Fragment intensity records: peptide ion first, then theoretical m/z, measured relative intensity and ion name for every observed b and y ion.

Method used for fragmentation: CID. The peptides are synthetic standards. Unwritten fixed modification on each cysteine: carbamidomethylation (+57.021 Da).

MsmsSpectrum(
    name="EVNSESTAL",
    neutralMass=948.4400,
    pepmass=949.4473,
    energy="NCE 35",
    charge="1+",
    mz=np.array([430.193,520.261,559.236,607.293,646.268,721.336,747.316,818.353]),
    I=np.array([0.02,0.02,0.17,0.05,0.10,0.11,0.24,1.00]),
    annotation=["b4","y5","b5","y6","b6","y7","b7","b8"]
)

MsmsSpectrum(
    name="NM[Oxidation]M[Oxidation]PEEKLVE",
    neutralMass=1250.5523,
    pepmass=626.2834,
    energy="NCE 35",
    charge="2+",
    mz=np.array([247.129,262.086,373.700,409.121,446.681,488.308,495.744,503.223,552.757,569.262,617.350,635.216,746.393,764.259,843.446,892.354,990.481,1005.438,1104.506]),
    I=np.array([0.06,0.13,0.01,0.06,0.05,0.05,0.07,0.49,1.00,0.06,0.26,0.05,0.02,0.14,0.19,0.08,0.13,0.23,0.09]),
    annotation=["y2","b2","y6++","b3","b7++","y4","y8++","b8++","b9++","y9++","y5","b5","y6","b6","y7","b7","y8","b8","b9"]
)

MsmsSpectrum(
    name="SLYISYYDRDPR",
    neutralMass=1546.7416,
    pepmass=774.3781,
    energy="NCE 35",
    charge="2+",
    mz=np.array([272.172,543.300,1005.456,1276.584]),
    I=np.array([0.38,0.04,0.01,1.00]),
    annotation=["y2","y4","b8","b10"]
)

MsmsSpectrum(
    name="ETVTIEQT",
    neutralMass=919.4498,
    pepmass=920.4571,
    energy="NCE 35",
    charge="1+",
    mz=np.array([377.167,431.214,490.251,544.298,591.298,673.340,690.367,791.415,801.399]),
    I=np.array([0.13,0.05,0.10,0.28,0.24,0.36,0.16,0.01,1.00]),
    annotation=["y3","b4","y4","b5","y5","b6","y6","y7","b7"]
)

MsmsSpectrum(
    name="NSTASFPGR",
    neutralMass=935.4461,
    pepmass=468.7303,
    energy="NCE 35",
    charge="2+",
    mz=np.array([175.119,202.082,232.140,303.130,329.193,368.193,374.167,411.709,461.199,476.262,563.294,608.267,634.331,705.320,735.378,762.342]),
    I=np.array([0.03,0.40,0.02,0.19,0.50,0.10,0.27,0.09,0.22,0.39,0.97,0.14,1.00,0.02,0.69,0.01]),
    annotation=["y1","b2","y2","b3","y3","y7++","b4","y8++","b5","y4","y5","b6","y6","b7","y7","b8"]
)

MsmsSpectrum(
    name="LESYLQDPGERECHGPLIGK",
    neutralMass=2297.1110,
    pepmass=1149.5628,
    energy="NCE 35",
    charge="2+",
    mz=np.array([493.229,527.355,584.377,606.313,721.436,725.367,734.372,849.399,881.466,934.915,984.983,991.457,1003.473,1010.509,1028.500,1047.999,1076.510,1132.516,1166.610,1288.617,1417.659,1449.727,1564.754,1577.690,1714.749,1771.770]),
    I=np.array([0.02,0.02,0.04,0.02,0.03,0.12,0.02,0.29,0.02,0.01,0.02,0.09,0.01,0.01,0.09,0.22,0.06,0.07,0.03,0.01,0.02,1.00,0.02,0.02,0.06,0.02]),
    annotation=["b4","y5","y6","b5","y7","y13++","b6","b7","y8","b16++","y17++","b17++","b9","y9","y18++","b18++","b19++","b10","y10","b11","b12","y13","y14","b13","b14","b15"]
)

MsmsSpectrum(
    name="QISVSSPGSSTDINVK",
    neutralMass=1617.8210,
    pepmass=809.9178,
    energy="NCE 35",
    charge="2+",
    mz=np.array([242.150,329.182,360.224,428.250,473.308,509.264,515.282,552.780,588.335,596.296,602.314,645.830,689.383,745.888,756.389,776.415,863.447,920.468,1017.521,1104.553,1146.527,1191.585,1259.611,1290.654,1373.654,1377.686,1472.723]),
    I=np.array([0.02,0.02,0.06,0.02,0.05,0.06,0.05,0.02,0.03,0.03,0.08,0.02,0.13,0.03,0.03,0.09,0.05,0.05,1.00,0.28,0.03,0.37,0.03,0.05,0.01,0.16,0.02]),
    annotation=["b2","b3","y3","b4","y4","y10++","b5","y11++","y5","y12++","b6","y13++","y6","y15++","b8","y7","y8","y9","y10","y11","b12","y12","b13","y13","b14","y14","b15"]
)

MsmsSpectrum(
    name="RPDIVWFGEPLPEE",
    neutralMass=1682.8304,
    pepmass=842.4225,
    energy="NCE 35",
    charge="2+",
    mz=np.array([277.103,369.188,374.156,482.272,487.240,581.341,584.293,599.306,655.848,704.375,713.335,767.420,768.896,770.357,914.488,917.425,971.510,1100.552,1103.504,1197.605,1202.573,1310.689]),
    I=np.array([0.01,0.03,0.68,0.05,0.02,0.15,0.38,0.03,0.07,0.07,0.04,0.21,0.30,0.18,0.23,0.15,0.06,0.64,0.16,0.03,0.04,1.00]),
    annotation=["y2","b3","y3","b4","y4","b5","y5","b10++","b11++","b12++","y6","b6","b13++","y7","b7","y8","b8","b9","y9","b10","y10","b11"]
)

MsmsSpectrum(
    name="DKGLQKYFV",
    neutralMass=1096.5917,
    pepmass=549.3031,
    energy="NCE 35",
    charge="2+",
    mz=np.array([244.129,265.155,301.151,342.689,399.231,414.235,417.229,427.742,428.218,490.764,491.790,542.293,556.313,670.388,684.372,797.456,833.452,854.477,980.520,982.572]),
    I=np.array([0.09,0.21,0.03,0.02,0.04,0.11,0.05,0.09,0.08,0.62,1.00,0.05,0.10,0.22,0.20,0.09,0.20,0.49,0.11,0.01]),
    annotation=["b2","y2","b3","y5++","y6++","b4","b7++","y7++","y3","b8++","y8++","b5","y4","b6","y5","y6","b7","y7","b8","y8"]
)

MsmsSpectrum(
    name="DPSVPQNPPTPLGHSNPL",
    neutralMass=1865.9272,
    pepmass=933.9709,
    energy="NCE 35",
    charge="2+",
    mz=np.array([399.187,624.299,719.360,734.881,738.342,762.876,784.415,819.897,827.931,834.447,835.394,868.424,876.457,1032.547,1033.495,1129.600,1130.548,1243.643,1468.754,1638.787]),
    I=np.array([0.02,0.05,0.01,1.00,0.15,0.01,0.09,0.12,0.06,0.14,0.04,0.05,0.09,0.04,0.05,0.56,0.20,0.11,0.43,0.03]),
    annotation=["b4","b6","b14++","y14++","b7","b15++","y15++","b16++","y16++","y8","b8","b17++","y17++","y10","b10","y11","b11","y12","y14","b16"]
)

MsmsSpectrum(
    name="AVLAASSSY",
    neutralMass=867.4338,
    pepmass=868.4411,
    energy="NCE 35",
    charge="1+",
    mz=np.array([269.113,284.197,355.234,426.271,443.177,513.303,514.214,585.251,600.335,687.367,698.336]),
    I=np.array([0.02,0.04,0.08,0.27,0.04,0.36,0.17,0.16,0.38,1.00,0.23]),
    annotation=["y2","b3","b4","b5","y4","b6","y5","y6","b7","b8","y7"]
)

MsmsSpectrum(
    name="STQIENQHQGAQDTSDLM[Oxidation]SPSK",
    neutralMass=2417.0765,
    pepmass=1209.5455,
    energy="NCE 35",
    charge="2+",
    mz=np.array([418.230,565.265,678.349,793.376,801.374,809.362,880.408,930.413,938.433,981.456,994.934,1051.476,1066.491,1096.483,1123.513,1136.493,1194.550,1224.541,1295.578,1322.608,1352.600,1437.635,1480.658,1538.683,1617.717,1625.715,1740.742,1853.826,1859.819]),
    I=np.array([0.19,0.12,0.50,0.06,0.06,0.06,0.19,0.38,0.50,0.94,0.19,0.25,0.88,0.44,0.12,0.06,0.31,0.12,0.19,0.38,0.88,1.00,0.25,0.12,0.44,0.06,0.75,0.25,0.06]),
    annotation=["y4","y5","y6","y7","b7","y15++","y8","y17++","b8","y9","y18++","y19++","b9","y10","b10","b21++","b11","y11","y12","b12","y13","b13","y14","b14","y15","b15","b16","b17","y17"]
)

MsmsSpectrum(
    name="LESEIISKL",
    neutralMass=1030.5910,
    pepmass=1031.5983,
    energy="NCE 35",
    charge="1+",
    mz=np.array([330.166,347.229,459.209,460.313,572.293,573.397,685.377,702.440,772.409,789.472,900.504,918.514]),
    I=np.array([0.33,0.13,0.32,0.37,1.00,0.28,0.62,0.05,0.40,0.58,0.54,0.25]),
    annotation=["b3","y3","b4","y4","b5","y5","b6","y6","b7","y7","b8","y8"]
)

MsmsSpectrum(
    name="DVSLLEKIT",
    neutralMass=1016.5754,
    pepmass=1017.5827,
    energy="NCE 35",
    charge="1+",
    mz=np.array([361.245,415.219,490.287,528.303,603.371,657.345,785.440,803.487,898.524,902.556]),
    I=np.array([0.02,0.02,0.02,0.07,0.01,0.15,0.11,0.02,1.00,0.04]),
    annotation=["y3","b4","y4","b5","y5","b6","b7","y7","b8","y8"]
)